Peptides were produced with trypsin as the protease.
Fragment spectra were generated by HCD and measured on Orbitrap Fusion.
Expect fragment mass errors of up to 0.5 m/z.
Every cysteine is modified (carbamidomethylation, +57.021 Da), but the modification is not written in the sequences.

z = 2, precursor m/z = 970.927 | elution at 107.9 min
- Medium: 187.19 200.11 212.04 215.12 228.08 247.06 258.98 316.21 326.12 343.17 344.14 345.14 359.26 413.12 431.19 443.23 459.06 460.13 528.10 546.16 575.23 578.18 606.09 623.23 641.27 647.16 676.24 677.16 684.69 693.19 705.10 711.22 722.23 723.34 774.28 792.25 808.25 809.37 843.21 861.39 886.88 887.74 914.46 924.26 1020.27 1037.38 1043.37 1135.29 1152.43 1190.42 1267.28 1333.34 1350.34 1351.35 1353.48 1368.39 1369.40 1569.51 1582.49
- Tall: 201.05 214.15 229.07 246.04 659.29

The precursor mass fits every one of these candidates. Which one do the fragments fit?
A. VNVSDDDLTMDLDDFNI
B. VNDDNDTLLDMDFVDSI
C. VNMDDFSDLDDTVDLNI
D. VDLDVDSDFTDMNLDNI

Select C (VNMDDFSDLDDTVDLNI).

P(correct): 99%
Matched peaks: 246.04 y2, 359.26 y3, 214.15 b2, 575.23 b5, 722.23 b6, 809.37 b7, 924.26 b8, 1037.38 b9, 1152.43 b10, 1267.28 b11, 1368.39 b12, 1582.49 b14, 228.08 y2-H2O, 443.23 b4-NH3, 705.10 b6-NH3, 792.25 b7-NH3, 1020.27 b9-NH3, 1135.29 b10-NH3, 1350.34 b12-H2O, 229.07 y2-NH3 or y4-NH3(2+), 723.34 b6 13C, 1351.35 b12-H2O 13C, 1369.40 b12 13C